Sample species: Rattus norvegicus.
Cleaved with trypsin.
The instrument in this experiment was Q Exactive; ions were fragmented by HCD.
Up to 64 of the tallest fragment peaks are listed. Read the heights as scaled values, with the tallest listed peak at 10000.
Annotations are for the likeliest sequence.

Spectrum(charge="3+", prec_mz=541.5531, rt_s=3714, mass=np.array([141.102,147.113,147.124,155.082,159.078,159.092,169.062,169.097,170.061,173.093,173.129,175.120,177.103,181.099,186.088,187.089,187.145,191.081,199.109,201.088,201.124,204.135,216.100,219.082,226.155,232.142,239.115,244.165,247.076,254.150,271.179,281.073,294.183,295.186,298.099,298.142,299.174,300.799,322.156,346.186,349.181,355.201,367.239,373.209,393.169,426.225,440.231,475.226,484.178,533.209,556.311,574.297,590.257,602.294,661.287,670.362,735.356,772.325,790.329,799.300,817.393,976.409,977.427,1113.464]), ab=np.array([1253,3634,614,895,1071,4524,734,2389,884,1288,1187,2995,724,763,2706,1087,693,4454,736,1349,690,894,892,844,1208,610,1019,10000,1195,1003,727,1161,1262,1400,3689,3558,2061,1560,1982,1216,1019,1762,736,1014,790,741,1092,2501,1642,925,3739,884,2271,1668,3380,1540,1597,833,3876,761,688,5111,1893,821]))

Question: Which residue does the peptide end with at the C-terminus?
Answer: R, that is, arginine.

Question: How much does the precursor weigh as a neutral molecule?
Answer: The expression (m/z − 1.00728) × 3 evaluates to 1621.637 Da.

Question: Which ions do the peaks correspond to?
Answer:
976.409	y8
159.092	immonium W
790.329	y7
661.287	y6
175.120	y1
475.226	y4
590.257	y5
322.156	a2
484.178	internal WC(+57.02)H
346.186	y3
772.325	y7-H2O
1113.464	y9
232.142	y2

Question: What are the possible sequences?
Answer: YWC(+57.02)HWEADENGR (confident)